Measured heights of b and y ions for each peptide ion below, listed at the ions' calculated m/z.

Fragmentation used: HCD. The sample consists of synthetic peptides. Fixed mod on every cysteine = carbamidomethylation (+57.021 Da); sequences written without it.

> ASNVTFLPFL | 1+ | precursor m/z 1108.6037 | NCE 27
372.188	140	b4
376.223	562	y3
473.235	215	b5
489.307	999	y4
620.304	252	b6
733.388	633	b7

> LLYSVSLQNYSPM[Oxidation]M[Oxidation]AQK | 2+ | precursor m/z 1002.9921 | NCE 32
147.113	81	y1
227.175	598	b2
275.171	61	y2
346.208	94	y3
390.239	206	b3
477.271	206	b4
493.244	122	y4
576.339	85	b5
615.268	17	y10++
640.279	47	y5
663.371	89	b6
737.332	999	y6
776.455	22	b7
824.364	753	y7
889.908	37	y15++
904.514	46	b8
987.427	365	y8
1018.557	44	b9
1101.470	517	y9
1181.620	87	b10
1229.529	348	y10
1342.613	193	y11
1429.645	418	y12
1528.713	44	y13
1615.745	49	y14

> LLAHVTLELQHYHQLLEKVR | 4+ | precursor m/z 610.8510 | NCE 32
175.119	484	y1
227.175	626	b2
298.213	68	b3
322.708	98	y5++
402.282	406	y3
435.271	297	b4
439.261	61	b8++
441.582	297	y10+++
511.809	274	y8++
521.963	92	y12+++
531.325	885	y4
534.340	242	b5
561.970	745	b14+++
593.341	663	y9++
599.665	284	b15+++
628.362	324	b11++
635.388	118	b6
636.355	290	y15+++
637.360	79	b16+++
644.409	999	y5
661.870	831	y10++
669.378	362	y16+++
715.064	556	y17+++
725.899	269	y11++
738.743	808	y18+++
757.493	409	y6
778.423	451	b13++
782.441	596	y12++
842.452	400	b14++
846.963	497	y13++
877.514	473	b8
885.552	117	y7
903.505	276	y14++
954.029	752	y15++
1003.563	544	y16++
1022.611	247	y8

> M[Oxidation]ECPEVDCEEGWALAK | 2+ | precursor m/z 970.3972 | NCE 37
147.113	208	y1
218.150	373	y2
277.085	616	b2
331.234	270	y3
402.271	396	y4
437.116	999	b3
588.350	117	y5
645.372	278	y6
663.211	53	b5
752.343	20	y13++
762.280	29	b6
774.414	138	y7
903.457	59	y8
1063.488	166	y9
1178.515	199	y10
1277.583	115	y11
1406.626	67	y12
1503.678	182	y13

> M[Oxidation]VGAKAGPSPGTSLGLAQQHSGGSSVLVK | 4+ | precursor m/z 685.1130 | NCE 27
147.113	226	y1
246.181	144	y2
247.111	308	b2
304.133	100	b3
359.265	61	y3
375.170	38	b4
408.208	102	b9++
456.734	39	b10++
485.245	117	b11++
485.769	77	y10++
503.265	37	b5
535.769	66	b12++
549.799	41	y11++
574.302	63	b6
579.285	149	b13++
613.828	76	y12++
631.323	130	b7
635.827	142	b14++
641.681	626	y20+++
649.347	304	y13++
664.337	171	b15++
705.889	120	y14++
728.376	144	b8
734.399	999	y15++
746.441	57	y8
790.941	323	y16++
815.408	393	b9
831.114	503	y27+++
833.473	112	y9
834.457	350	y17++
864.446	128	b28+++
884.981	143	y18++
913.492	175	y19++
962.018	198	y20++
970.532	133	y10

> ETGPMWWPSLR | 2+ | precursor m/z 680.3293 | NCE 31
175.119	75	y1
231.098	23	b2
288.119	6	b3
288.203	14	y2
375.235	65	y3
422.727	8	y6++
472.288	999	y4
488.247	5	y7++
516.212	13	b5
536.773	112	y8++
565.284	28	y9++
658.367	949	y5
702.292	27	b6
844.446	643	y6
888.371	13	b7
975.487	164	y7
1072.540	109	y8
1129.561	213	y9
1230.609	8	y10

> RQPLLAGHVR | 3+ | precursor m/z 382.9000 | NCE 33
175.119	223	y1
191.614	41	b3++
206.127	113	y3++
234.638	91	y4++
248.156	24	b4++
270.156	69	y5++
274.187	105	y2
285.167	999	b2
304.698	5	b5++
326.698	10	y6++
382.220	39	b3
411.246	112	y3
468.268	334	y4
486.791	4	b9++
495.304	499	b4
539.305	603	y5
608.388	160	b5
652.389	225	y6
679.425	12	b6
736.446	27	b7
765.473	18	y7

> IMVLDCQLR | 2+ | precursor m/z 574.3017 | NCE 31
175.119	87	y1
245.132	538	b2
288.203	33	y2
344.200	135	b3
402.705	36	y6++
416.262	15	y3
452.239	39	y7++
576.292	227	y4
691.319	486	y5
804.403	782	y6
903.472	999	y7
1034.512	234	y8

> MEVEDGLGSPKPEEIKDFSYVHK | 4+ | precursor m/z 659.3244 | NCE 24
147.113	28	y1
261.090	444	b2
284.172	18	y2
360.159	53	b3
448.219	8	y7++
489.201	14	b4
512.267	20	y8++
568.809	69	y9++
572.970	7	y14+++
601.981	11	y15+++
618.964	7	b17+++
620.988	24	y16+++
633.330	10	y10++
633.336	10	y5
677.690	39	y18+++
716.032	87	y19+++
746.378	24	y12++
749.840	10	b14++
759.046	295	y20+++
780.404	29	y6
792.069	999	y21+++
830.062	40	b22+++
831.355	7	b8
835.083	328	y22+++
858.951	33	y14++
895.431	32	y7
902.467	14	y15++
930.978	45	y16++
1016.031	13	y18++
1073.544	21	y19++
1138.066	8	y20++

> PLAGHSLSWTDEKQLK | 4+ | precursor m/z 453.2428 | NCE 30
147.113	390	y1
211.144	289	b2
238.634	543	b5++
258.679	83	y4++
260.197	159	y2
282.150	337	b6++
282.181	48	b3
323.200	740	y5++
338.692	70	b7++
339.203	81	b4
380.714	127	y6++
382.208	164	b8++
388.255	148	y3
431.237	197	y7++
475.248	103	b9++
476.262	141	b5
491.256	229	y12+++
510.263	241	y13+++
516.350	207	y4
517.591	52	b14+++
524.277	207	y8++
525.772	47	b10++
533.942	999	y14+++
555.286	79	b15+++
563.294	110	b6
567.793	492	y9++
571.637	818	y15+++
583.285	262	b11++
624.335	174	y10++
645.393	205	y5
667.851	261	y11++
676.378	72	b7
711.854	30	b13++
736.381	61	y12++
760.420	347	y6
763.410	135	b8
764.891	134	y13++
800.410	65	y14++
861.468	253	y7
949.489	32	b9
1047.547	37	y8
1134.579	55	y9
1165.564	26	b11